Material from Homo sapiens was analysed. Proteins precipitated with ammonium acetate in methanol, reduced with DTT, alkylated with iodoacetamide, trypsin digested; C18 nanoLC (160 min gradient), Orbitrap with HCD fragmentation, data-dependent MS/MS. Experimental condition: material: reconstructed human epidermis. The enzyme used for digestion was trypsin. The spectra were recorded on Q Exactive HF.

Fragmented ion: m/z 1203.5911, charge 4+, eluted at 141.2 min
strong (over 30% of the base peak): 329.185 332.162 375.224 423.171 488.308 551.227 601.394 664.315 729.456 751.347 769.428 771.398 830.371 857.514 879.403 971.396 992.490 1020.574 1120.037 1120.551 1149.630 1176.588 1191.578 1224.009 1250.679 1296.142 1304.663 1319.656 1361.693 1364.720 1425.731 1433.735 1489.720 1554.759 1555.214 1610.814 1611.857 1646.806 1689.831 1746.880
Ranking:
#1 YC(cam)VQLSQIQAQISALEEQLQQIR(cit)AETEC(cam)QNTEYQQLLDIK: high
Theoretical neutral mass: 4810.3430 Da
Precursor error: -1.6 ppm
Protein match: Keratin, type I cytoskeletal 10 (KRT10, P13645)
Residues: 400-439
Precursor neutral mass: 4810.335 Da
Fragment assignments:
y3 375.224
y4 488.308
y5 601.394
y6 729.456
y7 857.514
y8 1020.574
y9 1149.630
y10 1250.679
y11 1364.720
y22^2 1361.693
y25^2 1554.759
y27^2 1646.806
y29^2 1746.880
b3 423.171
b4 551.227
b5 664.315
b6 751.347
b7 879.403
b8 992.490
b9 1120.551
b10 1191.578
b11 1319.656
y21-H2O^2 1296.142
int(QLS) 329.185